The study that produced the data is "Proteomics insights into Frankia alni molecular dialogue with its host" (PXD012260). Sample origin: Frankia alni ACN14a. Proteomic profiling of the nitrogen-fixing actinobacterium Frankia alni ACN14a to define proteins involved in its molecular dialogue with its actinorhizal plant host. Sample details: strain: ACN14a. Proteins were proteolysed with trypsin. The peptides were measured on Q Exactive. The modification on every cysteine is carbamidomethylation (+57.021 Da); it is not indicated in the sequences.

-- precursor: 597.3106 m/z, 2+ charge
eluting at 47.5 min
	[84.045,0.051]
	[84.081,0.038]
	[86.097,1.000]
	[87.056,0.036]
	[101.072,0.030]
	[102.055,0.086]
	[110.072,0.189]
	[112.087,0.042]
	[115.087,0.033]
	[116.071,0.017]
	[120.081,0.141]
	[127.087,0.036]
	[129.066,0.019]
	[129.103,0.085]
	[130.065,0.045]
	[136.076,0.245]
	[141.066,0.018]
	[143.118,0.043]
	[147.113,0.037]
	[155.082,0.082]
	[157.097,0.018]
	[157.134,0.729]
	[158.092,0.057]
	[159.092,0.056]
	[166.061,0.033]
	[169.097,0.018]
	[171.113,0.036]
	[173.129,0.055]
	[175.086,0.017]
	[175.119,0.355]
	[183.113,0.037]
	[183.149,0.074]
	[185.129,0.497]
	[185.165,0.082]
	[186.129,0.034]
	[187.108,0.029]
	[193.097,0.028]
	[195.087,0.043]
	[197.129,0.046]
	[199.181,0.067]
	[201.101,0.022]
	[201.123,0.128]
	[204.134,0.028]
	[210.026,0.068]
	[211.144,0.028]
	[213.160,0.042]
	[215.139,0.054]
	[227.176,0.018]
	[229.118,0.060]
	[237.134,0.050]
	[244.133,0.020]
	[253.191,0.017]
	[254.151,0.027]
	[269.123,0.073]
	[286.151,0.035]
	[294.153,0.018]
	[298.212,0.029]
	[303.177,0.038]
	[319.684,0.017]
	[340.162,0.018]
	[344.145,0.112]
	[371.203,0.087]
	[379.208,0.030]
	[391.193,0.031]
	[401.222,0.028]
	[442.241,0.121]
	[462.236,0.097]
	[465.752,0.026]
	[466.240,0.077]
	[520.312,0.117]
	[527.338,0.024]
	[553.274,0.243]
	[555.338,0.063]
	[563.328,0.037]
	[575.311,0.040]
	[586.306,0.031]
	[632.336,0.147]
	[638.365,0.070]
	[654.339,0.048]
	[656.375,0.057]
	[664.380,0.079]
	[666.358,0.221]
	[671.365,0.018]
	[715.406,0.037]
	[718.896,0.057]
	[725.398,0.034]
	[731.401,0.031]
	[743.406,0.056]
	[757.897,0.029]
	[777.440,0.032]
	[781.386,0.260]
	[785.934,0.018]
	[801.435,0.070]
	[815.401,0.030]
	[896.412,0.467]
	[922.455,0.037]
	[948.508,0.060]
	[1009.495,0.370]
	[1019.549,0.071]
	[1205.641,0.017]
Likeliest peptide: ALLDDLSYQR [0.99]
Modified residues: none; Formula: C52H84N14O18; Backbone bonds with an ion: 8 of 9; Taxon: Frankia alni; Observed mass: 1192.607 Da; Residues the ladder does not order: A1-L2
Annotation:
  175.119 y1
  303.177 y2
  466.240 y3
  553.274 y4
  666.358 y5
  781.386 y6
  391.193 y6^2
  896.412 y7
  1009.495 y8
  185.129 b2
  298.212 b3
  158.092 y1-17
  286.151 y2-17
  157.134 a2
  173.129 int LS-28
  183.113 int LS-18
  199.181 int LL-28
  201.123 int LS
  227.176 int LL
  229.118 int LD
  344.145 int LDD
  84.045 Imm-Q-17
  86.097 Imm-L/I
  101.072 Imm-Q
  112.087 Imm-R-17
  136.076 Imm-Y
Likely also present: GPVSAGLGYEEVGIATDR, 3+, precursor 597.64. Ions: b2 155.082, b3 254.151, y5 575.311, y6 632.336, y7 731.401